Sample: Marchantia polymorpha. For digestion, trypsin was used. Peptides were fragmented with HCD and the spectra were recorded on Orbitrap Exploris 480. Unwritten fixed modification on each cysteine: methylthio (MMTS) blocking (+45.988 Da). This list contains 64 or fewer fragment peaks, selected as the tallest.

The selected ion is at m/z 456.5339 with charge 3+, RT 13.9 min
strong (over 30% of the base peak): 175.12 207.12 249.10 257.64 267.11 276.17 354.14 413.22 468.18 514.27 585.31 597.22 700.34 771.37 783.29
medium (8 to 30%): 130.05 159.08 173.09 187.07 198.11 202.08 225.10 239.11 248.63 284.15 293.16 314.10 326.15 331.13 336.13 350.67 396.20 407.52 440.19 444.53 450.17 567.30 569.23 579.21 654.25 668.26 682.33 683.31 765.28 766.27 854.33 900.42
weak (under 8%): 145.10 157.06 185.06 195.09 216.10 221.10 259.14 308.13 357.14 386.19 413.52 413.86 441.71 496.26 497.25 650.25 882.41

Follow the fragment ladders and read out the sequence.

A neutral mass of 1366.580 Da follows from the precursor at m/z 456.5339 with charge 3+.

The y-ion series, read from the C-terminus, with a start of 19.018 (water plus a proton):
y1 175.12: +156.10 = R
y2 276.17: +101.05 = T
y3 413.22: +137.05 = H
y4 514.27: +101.05 = T
y5 585.31: +71.04 = A
y6 700.34: +115.03 = D
y7 771.37: +71.03 = A
y8 900.42: +129.05 = E
Step from the final y ion to the whole peptide (MH+): 467.17 = a stretch of undetermined residues

The b-ion series, read from the N-terminus, with a start of 1.007 (one proton):
b1 130.05: +129.04 = a mass that would fit E
b2 267.11: +137.06 = H
b3 354.14: +87.03 = S
b4 468.18: +114.04 = N
b5 597.22: +129.04 = E
b6 668.26: +71.04 = A
b7 783.29: +115.03 = D
b8 854.33: +71.04 = A

These steps get as far as [129.04 Da]HSNEADATHTR, leaving the gaps open.

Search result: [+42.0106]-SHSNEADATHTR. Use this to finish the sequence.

[+42.0106]-S accounts for the 129.04 gap (calc. 129.043).
The peptide's calculated mass is 1366.586 Da.

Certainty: almost certain
Ion assignments: 130.05 b1 | 145.10 internal-AT-CO | 159.08 internal-AD-CO | 173.09 internal-AT | 175.12 y1 | 187.07 internal-AD | 198.11 y3-H2O(2+) | 202.08 internal-SN | 207.12 y3(2+) | 225.10 internal-HS | 239.11 a2 | 248.63 y4-H2O(2+) | 249.10 b2-H2O | 257.64 y4(2+) | 259.14 y2-NH3 | 267.11 b2 | 276.17 y2 | 284.15 y5-H2O(2+) | 293.16 y5(2+) | 326.15 a3 | 331.13 internal-SNE | 336.13 b3-H2O | 350.67 y6(2+) | 354.14 b3 | 386.19 y7(2+) | 396.20 y3-NH3 | 413.22 y3 | 413.52 y11(3+) | 413.86 y11(3+) M+1 | 440.19 a4 | 441.71 y8-H2O(2+) | 450.17 b4-H2O | 468.18 b4 | 496.26 y4-H2O | 497.25 y4-NH3 | 514.27 y4 | 567.30 y5-H2O | 569.23 a5 | 579.21 b5-H2O | 585.31 y5 | 597.22 b5 | 650.25 b6-H2O | 668.26 b6 | 682.33 y6-H2O | 683.31 y6-NH3 | 700.34 y6 | 765.28 b7-H2O | 766.27 b7-NH3 | 771.37 y7 | 783.29 b7 | 854.33 b8 | 882.41 y8-H2O | 900.42 y8